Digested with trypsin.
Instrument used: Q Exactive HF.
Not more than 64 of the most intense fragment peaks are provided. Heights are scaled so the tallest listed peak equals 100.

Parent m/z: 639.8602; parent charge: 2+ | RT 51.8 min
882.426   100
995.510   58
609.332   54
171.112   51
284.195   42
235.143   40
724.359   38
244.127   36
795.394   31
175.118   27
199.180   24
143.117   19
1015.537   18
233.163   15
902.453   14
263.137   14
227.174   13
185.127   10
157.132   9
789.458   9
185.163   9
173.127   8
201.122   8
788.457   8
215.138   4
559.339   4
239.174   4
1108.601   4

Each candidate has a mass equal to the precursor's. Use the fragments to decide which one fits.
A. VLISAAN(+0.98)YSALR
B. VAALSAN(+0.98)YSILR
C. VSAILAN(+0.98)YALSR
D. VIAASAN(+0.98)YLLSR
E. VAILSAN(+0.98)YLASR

Candidate E, VAILSAN(+0.98)YLASR. Count of matched b and y ions: 4 for A, 3 for B, 4 for C, 3 for D and 9 for E.

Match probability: 0.99
Assigned peaks:
y1 175.118
y5 609.332
y6 724.359
y7 795.394
y8 882.426
y9 995.510
y10 1108.601
b2 171.112
b3 284.195
a2 143.117
int. AI-CO 157.132
int. LS-CO 173.127
int. AI 185.127
int. IL-CO 199.180
int. LS 201.122
int. IL 227.174